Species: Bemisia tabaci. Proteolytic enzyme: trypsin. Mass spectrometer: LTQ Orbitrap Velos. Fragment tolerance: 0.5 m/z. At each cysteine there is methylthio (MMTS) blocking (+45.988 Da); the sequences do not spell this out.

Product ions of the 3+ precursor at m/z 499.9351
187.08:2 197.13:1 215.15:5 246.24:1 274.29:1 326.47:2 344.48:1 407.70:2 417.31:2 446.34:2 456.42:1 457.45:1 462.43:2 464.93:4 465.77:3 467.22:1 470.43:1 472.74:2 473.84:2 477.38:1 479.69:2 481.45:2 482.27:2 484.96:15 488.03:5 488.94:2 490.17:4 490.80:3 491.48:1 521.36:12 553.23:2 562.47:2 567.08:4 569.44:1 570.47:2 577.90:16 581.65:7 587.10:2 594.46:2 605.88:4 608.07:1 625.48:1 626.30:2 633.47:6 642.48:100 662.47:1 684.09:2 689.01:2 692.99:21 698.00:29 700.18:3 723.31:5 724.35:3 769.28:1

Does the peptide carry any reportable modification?
No modification to report.

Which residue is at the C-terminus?
K = lysine.

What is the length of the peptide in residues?
It contains 13 residues.

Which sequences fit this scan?
LTEIINSTHENVK (99%)

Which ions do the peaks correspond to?
a2 187.08; b2 215.15; y8++ 464.93; y9++ 521.36; b5 570.47; y10++ 577.90; y11++ 642.48; y12++ 692.99

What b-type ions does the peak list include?
b2 and b5.